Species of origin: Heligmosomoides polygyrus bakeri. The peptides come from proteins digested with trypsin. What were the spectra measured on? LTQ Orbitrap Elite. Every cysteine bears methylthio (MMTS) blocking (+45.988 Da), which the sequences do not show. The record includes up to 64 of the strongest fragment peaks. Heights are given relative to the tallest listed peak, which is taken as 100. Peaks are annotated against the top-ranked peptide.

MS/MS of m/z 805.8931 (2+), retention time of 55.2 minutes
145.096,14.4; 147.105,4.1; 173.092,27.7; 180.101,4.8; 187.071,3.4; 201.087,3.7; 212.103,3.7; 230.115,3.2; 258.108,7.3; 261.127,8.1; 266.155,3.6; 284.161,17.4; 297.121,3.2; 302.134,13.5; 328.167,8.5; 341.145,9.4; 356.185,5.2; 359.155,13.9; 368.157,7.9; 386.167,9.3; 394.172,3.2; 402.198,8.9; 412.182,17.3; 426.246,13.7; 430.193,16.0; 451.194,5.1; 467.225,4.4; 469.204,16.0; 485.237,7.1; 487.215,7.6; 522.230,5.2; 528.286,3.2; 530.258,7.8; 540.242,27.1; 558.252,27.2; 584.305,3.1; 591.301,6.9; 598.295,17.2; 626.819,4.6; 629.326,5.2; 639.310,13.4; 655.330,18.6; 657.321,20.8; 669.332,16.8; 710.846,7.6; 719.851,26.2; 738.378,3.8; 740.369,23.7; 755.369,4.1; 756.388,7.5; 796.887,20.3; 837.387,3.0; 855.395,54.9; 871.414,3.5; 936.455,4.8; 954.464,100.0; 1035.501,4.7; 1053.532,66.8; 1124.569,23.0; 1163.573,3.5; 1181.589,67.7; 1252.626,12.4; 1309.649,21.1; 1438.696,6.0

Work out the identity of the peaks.
426.246: y4, 598.295: y6 +GD, 669.332: y7 +A, 740.369: y8 +A, 855.395: y9 +D, 954.464: y10 +V, 1053.532: y11 +V, 1124.569: y12 +A, 1181.589: y13 +G, 591.301: y13 2+, 1252.626: y14 +A, 626.819: y14 2+, 1309.649: y15 +G, 655.330: y15 2+, 1438.696: y16 +E, 719.851: y16 2+, 755.369: y17 2+ +A, 173.092: b2 +TA, 302.134: b3 +E, 359.155: b4 +G, 430.193: b5 +A, 487.215: b6 +G, 558.252: b7 +A, 657.321: b8 +V, 756.388: b9 +V, 871.414: b10 +D, 837.387: y9-H2O, 936.455: y10-H2O, 1163.573: y13-H2O, 710.846: y16-H2O 2+, 341.145: b4-H2O, 412.182: b5-H2O, 469.204: b6-H2O, 540.242: b7-H2O, 639.310: b8-H2O, 738.378: b9-H2O, 145.096: a2, 402.198: a5, 530.258: a7, 629.326: a8, 796.887: parent-H2O 2+, 187.071: EG internal, 201.087: AE internal, 258.108: AEG internal

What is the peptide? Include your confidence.
TAEGAGAVVDAAGDAAHK 99%

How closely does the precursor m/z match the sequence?
Calculation gives m/z 805.8921, hence an error of +1.3 ppm.

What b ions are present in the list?
b2, b3, b4, b5, b6, b7, b8, b9 and b10.

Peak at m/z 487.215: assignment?
m/z 487.215 is labelled b6, which refers to the first 6 residues (TAEGAG), charge 1+.